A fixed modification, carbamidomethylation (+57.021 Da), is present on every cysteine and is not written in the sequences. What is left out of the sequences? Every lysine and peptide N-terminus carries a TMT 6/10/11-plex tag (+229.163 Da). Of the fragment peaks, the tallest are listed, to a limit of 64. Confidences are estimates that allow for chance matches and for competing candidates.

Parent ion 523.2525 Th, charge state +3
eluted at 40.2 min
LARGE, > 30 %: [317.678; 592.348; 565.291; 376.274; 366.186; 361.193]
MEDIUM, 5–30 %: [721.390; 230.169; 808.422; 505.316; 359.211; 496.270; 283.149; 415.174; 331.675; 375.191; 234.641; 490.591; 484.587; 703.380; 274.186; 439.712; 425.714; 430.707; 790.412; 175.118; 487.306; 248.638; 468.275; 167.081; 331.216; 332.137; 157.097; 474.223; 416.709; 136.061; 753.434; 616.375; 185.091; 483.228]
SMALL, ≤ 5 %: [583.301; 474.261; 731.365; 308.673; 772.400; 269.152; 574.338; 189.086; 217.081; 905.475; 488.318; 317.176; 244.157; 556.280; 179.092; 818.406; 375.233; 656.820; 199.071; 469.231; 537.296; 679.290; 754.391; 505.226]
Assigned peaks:
  157.097 int. PS-CO
  167.081 int. PS-H2O
  185.091 int. PS
  189.086 int. SE-CO
  199.071 int. SE-H2O
  217.081 int. SE
  230.169 cleaved tag
  244.157 y2-H2O^2
  248.638 b2^2
  283.149 b3-H3PO4^2
  331.216 a1
  331.675 b4-H3PO4^2
  332.137 b3^2
  359.211 b1
  375.191 b5-H3PO4^2
  376.274 y1
  415.174 b5-H2O^2
  439.712 b6-H3PO4^2
  468.275 a2
  483.228 b7-H3PO4^2
  487.306 y2-H2O
  490.591 precursor-H3PO4^3
  496.270 b2
  505.316 y2
  556.280 y8-H3PO4^2
  565.291 b3-H3PO4
  574.338 y3-H2O
  592.348 y3
  703.380 y4-H2O
  721.390 y4
  790.412 y5-H2O
  808.422 y5
  905.475 y6
Possible sequences:
#1 EHS(ph)PSESEK, almost certain, 99%
Mods: phosphorylation on S3
Formula: C57[13C]8H105N14[15N]2O26P
Precursor error: +1.5 ppm
Intensity explained: 61%
Cleavages seen: 8 of 8
Organism: Homo sapiens
Observed mass: 1566.736 Da
Residues the ladder does not order: none

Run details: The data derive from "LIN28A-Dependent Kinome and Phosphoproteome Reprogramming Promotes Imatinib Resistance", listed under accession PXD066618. This sample is of Homo sapiens origin. SP3 cleanup, LysC/trypsin digestion, TMT-11plex labelling with pervanadate-treated pTyr booster channel; SH2-superbinder pTyr enrichment then Ti4+-IMAC pSer/pThr enrichment; high-pH reversed-phase fractionation; nanoLC C18 on a Q Exactive Plus in DDA mode. Experimental condition: material: cells; medium: IMDM with GlutaMAX and 10% fetal bovine serum; extract: pSer/pThr phosphopeptides (Ti4+-IMAC). The protease used was trypsin. Fragment spectra were generated by HCD and measured on Q Exactive Plus.